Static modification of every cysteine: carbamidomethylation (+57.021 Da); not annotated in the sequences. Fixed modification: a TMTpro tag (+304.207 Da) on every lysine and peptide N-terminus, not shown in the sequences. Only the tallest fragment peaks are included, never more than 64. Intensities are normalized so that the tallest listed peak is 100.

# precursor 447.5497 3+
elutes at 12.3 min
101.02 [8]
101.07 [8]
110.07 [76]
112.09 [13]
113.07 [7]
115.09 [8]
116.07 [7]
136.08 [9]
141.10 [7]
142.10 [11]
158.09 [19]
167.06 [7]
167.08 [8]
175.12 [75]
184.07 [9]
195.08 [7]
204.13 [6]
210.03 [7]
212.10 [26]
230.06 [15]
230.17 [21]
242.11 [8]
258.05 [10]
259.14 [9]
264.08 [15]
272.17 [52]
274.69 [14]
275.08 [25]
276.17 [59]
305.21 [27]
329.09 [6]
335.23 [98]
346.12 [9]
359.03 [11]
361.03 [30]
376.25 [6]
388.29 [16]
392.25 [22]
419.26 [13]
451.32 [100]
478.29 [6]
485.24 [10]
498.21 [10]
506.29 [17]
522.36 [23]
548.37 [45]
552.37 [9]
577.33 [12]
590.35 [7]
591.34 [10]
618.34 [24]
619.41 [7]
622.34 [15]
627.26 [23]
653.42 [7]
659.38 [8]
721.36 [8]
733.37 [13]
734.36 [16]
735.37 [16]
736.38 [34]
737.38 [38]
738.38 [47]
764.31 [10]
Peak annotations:
175.12 y1
498.21 y3
627.26 y4
764.31 y5
419.26 b1
506.29 b2
577.33 b3
158.09 y1-NH3
478.29 a2
110.07 H immonium
112.09 R-NH3 immonium
136.08 Y immonium
305.21 tag ion
ID: NSAHECYR
Posterior probability: 99%
Modified residues: only the fixed ones
Molecular formula: C49[13C]7H86N16[15N]2O18S
Share of listed intensity explained: 24%
Bonds covered: 6 of 7
Precursor neutral mass: 1339.627 Da
Order taken from the database: C6-Y7

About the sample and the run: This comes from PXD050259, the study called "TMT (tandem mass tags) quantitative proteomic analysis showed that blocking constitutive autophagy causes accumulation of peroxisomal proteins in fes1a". The sample analysed here came from Arabidopsis thaliana. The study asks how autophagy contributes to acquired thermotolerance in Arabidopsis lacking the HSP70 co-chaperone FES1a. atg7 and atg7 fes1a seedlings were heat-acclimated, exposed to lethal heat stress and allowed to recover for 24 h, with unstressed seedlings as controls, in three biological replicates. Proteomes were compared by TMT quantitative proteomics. Conditions of this sample: material: seedlings; medium: MS solid medium. Digested with trypsin. Spectra were recorded on Q Exactive HF using HCD fragmentation.